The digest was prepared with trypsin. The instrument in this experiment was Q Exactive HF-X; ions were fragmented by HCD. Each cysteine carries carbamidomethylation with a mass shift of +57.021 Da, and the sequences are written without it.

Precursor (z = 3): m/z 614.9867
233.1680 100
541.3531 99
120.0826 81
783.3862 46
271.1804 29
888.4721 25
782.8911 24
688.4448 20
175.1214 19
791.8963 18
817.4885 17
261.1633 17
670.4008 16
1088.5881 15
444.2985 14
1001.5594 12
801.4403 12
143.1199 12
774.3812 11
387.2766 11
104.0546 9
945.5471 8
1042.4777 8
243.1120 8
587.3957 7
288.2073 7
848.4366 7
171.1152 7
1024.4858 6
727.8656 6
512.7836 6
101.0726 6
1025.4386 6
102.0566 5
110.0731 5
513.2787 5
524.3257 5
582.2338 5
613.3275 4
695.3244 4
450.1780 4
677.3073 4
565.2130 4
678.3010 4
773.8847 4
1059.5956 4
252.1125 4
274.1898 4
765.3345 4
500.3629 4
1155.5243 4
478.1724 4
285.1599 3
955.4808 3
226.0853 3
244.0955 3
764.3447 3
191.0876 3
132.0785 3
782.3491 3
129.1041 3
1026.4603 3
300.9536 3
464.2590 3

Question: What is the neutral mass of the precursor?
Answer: 1841.938 Da, calculated as (m/z − 1.00728) × 3.

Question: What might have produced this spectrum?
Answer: FIQDNHSLSMEPGVIR - 99%

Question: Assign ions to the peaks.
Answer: 101.0726: imm. Q, 102.0566: imm. E, 104.0546: imm. M, 110.0731: imm. H, 120.0826: imm. F, 175.1214: y1+, 233.1680: a2+, 244.0955: QD internal, 252.1125: NH internal, 261.1633: b2+, 271.1804: y5++, 288.2073: y2+, 387.2766: y3+, 444.2985: y4+, 524.3257: y5-NH3+, 541.3531: y5+, 613.3275: y11++, 670.4008: y6+, 727.8656: y13++, 782.8911: y14-H2O++, 783.3862: y14-NH3++, 791.8963: y14++, 801.4403: y7+, 848.4366: y15++, 888.4721: y8+, 955.4808: b8+, 1001.5594: y9+, 1088.5881: y10+
Another precursor seems to contribute: GLNQETSILVR (2+, m/z 615.36): 171.1152: b2+, 274.1898: y2+, 285.1599: b3+, 500.3629: y4+, 587.3957: y5+, 688.4448: y6+, 817.4885: y7+, 945.5471: y8+, 1059.5956: y9+